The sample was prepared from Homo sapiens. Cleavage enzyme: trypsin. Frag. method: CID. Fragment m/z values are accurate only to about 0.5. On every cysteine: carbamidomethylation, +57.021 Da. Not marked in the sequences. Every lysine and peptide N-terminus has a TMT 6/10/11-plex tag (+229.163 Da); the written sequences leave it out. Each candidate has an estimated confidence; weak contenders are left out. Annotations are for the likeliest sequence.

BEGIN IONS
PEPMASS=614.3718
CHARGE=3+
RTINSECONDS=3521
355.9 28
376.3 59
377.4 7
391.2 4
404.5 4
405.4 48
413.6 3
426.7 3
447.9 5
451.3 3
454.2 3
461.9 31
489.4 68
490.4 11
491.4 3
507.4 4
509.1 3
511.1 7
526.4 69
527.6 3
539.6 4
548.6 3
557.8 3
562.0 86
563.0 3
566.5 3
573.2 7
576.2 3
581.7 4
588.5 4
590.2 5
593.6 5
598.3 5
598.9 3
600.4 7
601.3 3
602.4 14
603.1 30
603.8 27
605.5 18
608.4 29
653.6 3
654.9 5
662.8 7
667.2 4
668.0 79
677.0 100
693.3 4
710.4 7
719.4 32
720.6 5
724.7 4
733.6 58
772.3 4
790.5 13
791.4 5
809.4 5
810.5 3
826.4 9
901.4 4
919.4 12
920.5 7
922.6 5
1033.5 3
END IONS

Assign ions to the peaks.
355.9: b4++
376.3: y1
377.4: y1 13C
405.4: b5++
461.9: b6++
489.4: y2
490.4: y2 13C
526.4: b7++
562.0: b8++
566.5: y8++
600.4: y3-H2O
603.8: b9-H2O++ or b9-NH3++
608.4: parent-H2O+++
668.0: b10-H2O++
677.0: b10++
710.4: b4
719.4: y4
720.6: y4 13C
733.6: b11++
790.5: y5
809.4: b5
810.5: b5 13C
919.4: y6
920.5: y6 13C
922.6: b6

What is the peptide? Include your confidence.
{"LMVHVIEATELK": 0.99}

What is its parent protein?
Intersectin-2 (ITSN2, Q9NZM3), residues 1571 to 1582.

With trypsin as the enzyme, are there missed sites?
No.

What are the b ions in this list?
b4, b5, b6, b7, b8, b10 and b11.